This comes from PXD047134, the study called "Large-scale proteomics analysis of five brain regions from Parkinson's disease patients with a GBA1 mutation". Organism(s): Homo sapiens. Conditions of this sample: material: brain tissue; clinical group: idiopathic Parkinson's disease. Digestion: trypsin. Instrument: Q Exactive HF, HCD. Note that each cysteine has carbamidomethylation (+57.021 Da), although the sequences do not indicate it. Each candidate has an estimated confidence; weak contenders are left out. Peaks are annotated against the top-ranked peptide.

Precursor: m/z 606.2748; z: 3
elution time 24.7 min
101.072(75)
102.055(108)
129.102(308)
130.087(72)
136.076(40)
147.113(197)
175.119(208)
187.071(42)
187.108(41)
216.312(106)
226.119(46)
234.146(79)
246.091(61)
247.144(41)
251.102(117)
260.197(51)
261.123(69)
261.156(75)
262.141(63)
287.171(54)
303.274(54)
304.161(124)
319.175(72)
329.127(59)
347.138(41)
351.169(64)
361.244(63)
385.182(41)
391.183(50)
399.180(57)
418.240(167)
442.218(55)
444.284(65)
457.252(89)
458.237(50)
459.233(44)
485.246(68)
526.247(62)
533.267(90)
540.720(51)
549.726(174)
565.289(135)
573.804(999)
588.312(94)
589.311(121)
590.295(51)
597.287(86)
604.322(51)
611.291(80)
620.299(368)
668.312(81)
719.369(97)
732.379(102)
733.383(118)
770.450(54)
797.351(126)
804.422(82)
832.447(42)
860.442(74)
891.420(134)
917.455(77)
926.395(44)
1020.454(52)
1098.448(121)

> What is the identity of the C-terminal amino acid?
The residue is arginine (R).

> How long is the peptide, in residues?
17 residues long.

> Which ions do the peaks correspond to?
102.06 Imm-E, 175.12 y1+, 319.18 y3+, 399.18 b7++, 418.24 y4+, 533.27 y5+, 540.72 b10-H2O++, 549.73 b10++, 611.29 b5+, 620.30 y6+, 668.31 b6+, 719.37 y7+, 797.35 b7+, 891.42 y9+, 926.40 b8+, 1020.45 y10+, 1098.45 b10+

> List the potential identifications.
RHSTEGEEGDVSDVGSR 0.99

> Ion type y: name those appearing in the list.
y1, y3, y4, y5, y6, y7, y9 and y10.

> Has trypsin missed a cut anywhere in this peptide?
1 left uncut: after R1.